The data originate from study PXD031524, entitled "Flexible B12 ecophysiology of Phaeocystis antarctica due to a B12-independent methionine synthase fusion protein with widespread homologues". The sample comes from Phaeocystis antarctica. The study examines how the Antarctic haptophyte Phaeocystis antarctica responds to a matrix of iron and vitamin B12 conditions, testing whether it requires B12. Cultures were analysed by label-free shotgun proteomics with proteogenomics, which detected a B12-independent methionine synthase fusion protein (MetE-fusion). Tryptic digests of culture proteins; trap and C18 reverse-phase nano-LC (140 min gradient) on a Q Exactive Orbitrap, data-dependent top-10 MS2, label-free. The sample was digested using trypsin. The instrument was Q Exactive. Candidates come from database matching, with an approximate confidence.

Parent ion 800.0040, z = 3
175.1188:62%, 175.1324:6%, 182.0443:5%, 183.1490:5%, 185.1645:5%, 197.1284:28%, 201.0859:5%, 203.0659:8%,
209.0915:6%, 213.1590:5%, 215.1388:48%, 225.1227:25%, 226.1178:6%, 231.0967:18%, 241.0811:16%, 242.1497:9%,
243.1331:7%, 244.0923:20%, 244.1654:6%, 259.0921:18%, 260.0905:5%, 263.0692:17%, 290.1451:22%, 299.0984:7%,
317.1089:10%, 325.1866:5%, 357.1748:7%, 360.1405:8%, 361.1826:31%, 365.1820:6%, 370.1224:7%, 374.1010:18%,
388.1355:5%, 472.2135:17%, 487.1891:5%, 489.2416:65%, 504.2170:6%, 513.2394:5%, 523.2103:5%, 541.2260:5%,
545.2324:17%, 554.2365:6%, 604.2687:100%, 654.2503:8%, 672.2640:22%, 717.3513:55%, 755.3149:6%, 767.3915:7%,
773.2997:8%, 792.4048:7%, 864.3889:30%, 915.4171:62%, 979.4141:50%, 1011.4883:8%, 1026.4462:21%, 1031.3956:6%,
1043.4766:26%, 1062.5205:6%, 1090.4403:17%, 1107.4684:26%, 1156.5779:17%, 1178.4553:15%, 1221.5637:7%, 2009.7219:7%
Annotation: 175.1188 is y1+ +R | 290.1451 is y2+ +D | 361.1826 is y3+ +A | 489.2416 is y4+ +Q | 604.2687 is y5+ +D | 717.3513 is y6+ +I | 864.3889 is y7+ +M(ox) | 979.4141 is y8+ +D | 1107.4684 is y9+ +Q | 554.2365 is y9++ | 243.1331 is b2+ +EL | 1178.4553 is b10+ | 472.2135 is y4-NH3+ | 915.4171 is y8-CH4SO+ | 1043.4766 is y9-CH4SO+ | 1090.4403 is y9-NH3+ | 545.2324 is y9-H2O++ | 225.1227 is b2-H2O+ | 672.2640 is b6-H2O+ | 1031.3956 is b9-H2O+ | 215.1388 is a2+ | 231.0967 is int. TE | 241.0811 is int. EE-H2O | 242.1497 is int. LQ | 244.0923 is int. EN | 259.0921 is int. EE | 263.0692 is int. DM(ox) | 357.1748 is int. LQD | 360.1405 is int. TEE | 370.1224 is int. EEE-H2O | 388.1355 is int. EEE
Leading candidate: ELGENM(ox)TEEELQDM(ox)IDQADR
Posterior probability: 0.99
Theoretical neutral mass: 2396.9948 Da; Error: -1.9 ppm; Intensity explained: 76%; Bond coverage: 11 of 19; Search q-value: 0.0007; From protein: EF-hand domain-containing protein (PANT1444_LOCUS20961, A0A7S0I581); Position in protein: 132-151; Order not fixed by the main ion series: E1-L2, G3-E10